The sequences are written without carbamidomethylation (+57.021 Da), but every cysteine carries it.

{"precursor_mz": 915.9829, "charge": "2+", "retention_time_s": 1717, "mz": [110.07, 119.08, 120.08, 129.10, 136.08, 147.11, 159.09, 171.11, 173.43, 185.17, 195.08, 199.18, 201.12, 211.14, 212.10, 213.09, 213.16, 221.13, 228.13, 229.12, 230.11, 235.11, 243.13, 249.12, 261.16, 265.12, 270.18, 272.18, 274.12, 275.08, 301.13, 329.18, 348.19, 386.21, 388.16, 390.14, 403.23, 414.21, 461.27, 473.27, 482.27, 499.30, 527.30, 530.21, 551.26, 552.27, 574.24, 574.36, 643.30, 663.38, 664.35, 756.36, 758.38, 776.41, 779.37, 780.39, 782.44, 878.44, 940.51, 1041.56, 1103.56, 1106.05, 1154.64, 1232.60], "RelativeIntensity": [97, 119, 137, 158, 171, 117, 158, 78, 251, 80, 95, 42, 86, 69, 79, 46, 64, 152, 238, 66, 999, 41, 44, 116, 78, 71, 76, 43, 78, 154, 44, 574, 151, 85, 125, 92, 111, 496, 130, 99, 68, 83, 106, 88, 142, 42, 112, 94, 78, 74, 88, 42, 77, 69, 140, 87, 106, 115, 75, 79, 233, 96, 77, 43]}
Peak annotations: 230.11 is b2, 329.18 is b3, 1103.56 is y11, 129.10 is y1-H2O, 348.19 is y4, 461.27 is y5, 147.11 is y1, 574.36 is y6, 530.21 is internal PTESD, 212.10 is b2-H2O, 261.16 is y3, 270.18 is internal VIG, 776.41 is y8, 213.09 is b2-NH3, 1232.60 is y12
Peptide call: TQVIGVEPTESDILSGGK as its M+1 isotope
Confidence in the match: probable
Next best: nothing close
Modifications: none
Formula: C78H132N20O30
Theoretical neutral mass: 1828.9418 Da
Share of listed intensity explained: 36%
Measured neutral mass: 1829.951 Da (M+1 peak)
Order not fixed by the main ion series: T1-Q2, I4-V6, P8-E10, S11-D12

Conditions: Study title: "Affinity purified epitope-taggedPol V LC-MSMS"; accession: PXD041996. The origin of the sample is Arabidopsis thaliana. Experimental condition: strain: T87 cell line; material: cultured cells; genotype: stably expressing 3xFLAG-10xHis-NRPE1 and GFP; extract: anti-FLAG affinity purified Pol V complex; medium: JPL3 medium. Digestion enzyme: trypsin. Fragmentation by HCD; spectra measured on Q Exactive.